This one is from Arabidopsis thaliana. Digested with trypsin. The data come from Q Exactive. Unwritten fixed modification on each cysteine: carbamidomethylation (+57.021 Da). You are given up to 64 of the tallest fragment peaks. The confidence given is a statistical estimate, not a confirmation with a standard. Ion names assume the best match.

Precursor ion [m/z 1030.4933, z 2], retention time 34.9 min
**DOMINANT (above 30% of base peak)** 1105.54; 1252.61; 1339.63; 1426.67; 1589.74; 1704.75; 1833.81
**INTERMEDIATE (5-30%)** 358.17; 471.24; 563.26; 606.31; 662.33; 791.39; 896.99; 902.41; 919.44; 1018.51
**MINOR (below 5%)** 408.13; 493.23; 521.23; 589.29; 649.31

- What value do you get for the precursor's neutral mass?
  2058.972 Da; that is (m/z − 1.00728) times 2.

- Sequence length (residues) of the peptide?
  Number of residues: 18.

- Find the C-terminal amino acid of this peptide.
  K, lysine.

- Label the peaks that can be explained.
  {"y5+": 563.26, "y6+": 662.33, "y7+": 791.39, "y8+": 919.44, "y9+": 1018.51, "y10+": 1105.54, "y11+": 1252.61, "y12+": 1339.63, "y13+": 1426.67, "y14+": 1589.74, "y15+": 1704.75, "y16+": 1833.81, "b4+": 471.24, "y8-NH3+": 902.41}

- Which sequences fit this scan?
  ILEDYSSFSVQEVSEEAK
Estimated probability: 0.99